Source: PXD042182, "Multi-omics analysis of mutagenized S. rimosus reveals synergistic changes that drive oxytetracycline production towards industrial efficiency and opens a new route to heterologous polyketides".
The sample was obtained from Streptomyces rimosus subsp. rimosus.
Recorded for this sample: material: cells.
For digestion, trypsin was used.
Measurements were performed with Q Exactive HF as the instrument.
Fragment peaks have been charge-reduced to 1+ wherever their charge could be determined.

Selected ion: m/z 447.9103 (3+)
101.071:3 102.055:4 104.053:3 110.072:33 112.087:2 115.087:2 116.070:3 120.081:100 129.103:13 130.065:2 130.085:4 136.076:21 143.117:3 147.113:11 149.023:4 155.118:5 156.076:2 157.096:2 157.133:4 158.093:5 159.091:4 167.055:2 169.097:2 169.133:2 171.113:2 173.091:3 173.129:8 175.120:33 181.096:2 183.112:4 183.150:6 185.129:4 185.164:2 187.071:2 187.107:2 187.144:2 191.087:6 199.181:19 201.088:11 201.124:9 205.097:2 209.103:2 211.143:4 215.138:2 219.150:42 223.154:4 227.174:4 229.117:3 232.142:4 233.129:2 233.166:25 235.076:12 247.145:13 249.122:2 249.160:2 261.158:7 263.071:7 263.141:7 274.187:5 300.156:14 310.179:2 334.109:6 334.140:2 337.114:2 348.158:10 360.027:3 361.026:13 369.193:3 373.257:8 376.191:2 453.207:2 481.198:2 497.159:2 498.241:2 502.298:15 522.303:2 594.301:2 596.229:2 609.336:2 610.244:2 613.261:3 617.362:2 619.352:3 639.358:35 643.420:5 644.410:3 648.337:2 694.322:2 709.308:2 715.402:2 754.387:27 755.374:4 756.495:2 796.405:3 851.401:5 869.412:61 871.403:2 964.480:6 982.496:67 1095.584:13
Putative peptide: VFLLDDHEVVR
Assignment confidence: fairly confident, 90%
Other candidates: VFILDDHEVVR (doubtful, 10%)
The I/L forms fit the peaks equally well.
Modified residues: none
Calculated monoisotopic mass: 1340.7089 Da
Mass error: +0.2 ppm
Intensity explained: 64%
Cleavages seen: 9 of 10
Precursor neutral mass: 1340.709 Da
Order not fixed by the main ion series: V1-F2
Identified fragments for the first candidate: 102.055: imm(E), 110.072: imm(H), 112.087: imm(R-NH3), 120.081: imm(F), 158.093: y1-NH3, 175.120: y1, 199.181: internal LL-CO, 201.124: internal LD-CO, 219.150: a2, 227.174: internal LL, 229.117: internal LD, 233.166: internal FL-CO, 247.145: b2, 261.158: internal FL, 274.187: y2, 373.257: y3, 502.298: y4, 639.358: y5, 754.387: y6, 851.401: y7-H2O, 869.412: y7, 964.480: y8-H2O, 982.496: y8, 1095.584: y9